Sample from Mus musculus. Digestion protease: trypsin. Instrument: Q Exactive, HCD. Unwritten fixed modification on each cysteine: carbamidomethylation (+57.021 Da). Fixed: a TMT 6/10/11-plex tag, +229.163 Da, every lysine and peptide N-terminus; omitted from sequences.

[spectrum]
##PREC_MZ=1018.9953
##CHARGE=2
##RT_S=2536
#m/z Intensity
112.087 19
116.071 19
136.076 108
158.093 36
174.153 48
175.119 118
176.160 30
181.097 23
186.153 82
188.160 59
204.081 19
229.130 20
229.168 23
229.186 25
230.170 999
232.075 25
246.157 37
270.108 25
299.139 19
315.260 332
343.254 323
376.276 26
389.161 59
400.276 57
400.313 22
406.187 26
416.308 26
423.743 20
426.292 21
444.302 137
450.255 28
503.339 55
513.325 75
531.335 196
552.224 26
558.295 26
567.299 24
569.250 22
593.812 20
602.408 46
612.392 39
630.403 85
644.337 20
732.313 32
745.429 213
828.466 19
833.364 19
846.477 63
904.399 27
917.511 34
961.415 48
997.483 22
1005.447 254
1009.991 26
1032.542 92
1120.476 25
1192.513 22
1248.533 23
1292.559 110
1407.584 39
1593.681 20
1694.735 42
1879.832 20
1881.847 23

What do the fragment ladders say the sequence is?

At charge 2+, a precursor m/z of 1018.9953 gives a neutral mass of 2035.976 Da.

The y ladder begins at 19.018 (water plus a proton) and is read from the C-terminus:
y1 175.119: +156.101 = R
y2 246.157: +71.038 = A
y3 406.187: +160.030 = C(+57.02)
y4 569.250: +163.063 = Y
y5 732.313: +163.063 = Y
y6 833.364: +101.051 = T
y7 904.399: +71.035 = A
y8 1005.447: +101.048 = T
y9 1120.476: +115.029 = D
y11 1292.559: +172.083 = possibly A + T
y12 1407.584: +115.025 = D
y? 1593.681: +186.097 = possibly W, or S + V
y? 1694.735: +101.054 = T
From the final y ion to the full peptide (MH+): 342.25 = L/I with the terminal +229.16

b fragments, read from the N-terminus, starting with one proton (1.007):
b1 343.254: +342.247 = L/I with the terminal +229.16
b2 444.302: +101.048 = T
b3 531.335: +87.033 = S
b4 630.403: +99.068 = V
b5 745.429: +115.026 = D
b6 846.477: +101.048 = T
b7 917.511: +71.034 = A
b8 1032.542: +115.031 = D

Calculated mass 2035.972 Da; matched peptide ITSVDTADTATYYCAR. The ladders do not distinguish L from I.

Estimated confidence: 0.99
What each peak is: 112.087 -> immonium R-NH3, 136.076 -> immonium Y, 158.093 -> y1-NH3+, 175.119 -> y1+, 204.081 -> internal CA-CO, 229.130 -> y2-NH3+, 230.170 -> whole tag, 232.075 -> internal CA, 246.157 -> y2+, 315.260 -> a1+, 343.254 -> b1+, 389.161 -> y3-NH3+, 406.187 -> y3+, 416.308 -> a2+, 426.292 -> b2-H2O+, 444.302 -> b2+, 503.339 -> a3+, 513.325 -> b3-H2O+, 531.335 -> b3+, 552.224 -> y4-NH3+, 569.250 -> y4+, 602.408 -> a4+, 612.392 -> b4-H2O+, 630.403 -> b4+, 732.313 -> y5+, 745.429 -> b5+, 828.466 -> b6-H2O+, 833.364 -> y6+, 846.477 -> b6+, 904.399 -> y7+, 917.511 -> b7+, 1005.447 -> y8+, 1009.991 -> p-H2O++, 1032.542 -> b8+, 1120.476 -> y9+, 1292.559 -> y11+, 1407.584 -> y12+, 1593.681 -> y14+, 1694.735 -> y15+